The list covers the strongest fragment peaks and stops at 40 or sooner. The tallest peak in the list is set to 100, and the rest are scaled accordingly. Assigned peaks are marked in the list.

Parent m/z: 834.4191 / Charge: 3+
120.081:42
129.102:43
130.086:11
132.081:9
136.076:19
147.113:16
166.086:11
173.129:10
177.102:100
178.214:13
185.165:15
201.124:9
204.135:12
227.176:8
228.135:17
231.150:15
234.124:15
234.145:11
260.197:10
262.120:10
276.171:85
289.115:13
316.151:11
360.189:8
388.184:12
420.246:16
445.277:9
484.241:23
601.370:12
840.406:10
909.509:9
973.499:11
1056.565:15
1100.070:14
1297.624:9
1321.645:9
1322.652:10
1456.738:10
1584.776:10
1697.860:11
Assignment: no peptide assigned
Measured neutral mass: 2500.235 Da

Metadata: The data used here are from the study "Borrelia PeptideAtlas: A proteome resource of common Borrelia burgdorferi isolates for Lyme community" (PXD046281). Species of origin: Borreliella burgdorferi. Sample conditions: run type: fraction series; strain: B31-5A4; extract: total proteome, high pH reversed-phase fractionation; fraction: fraction 8.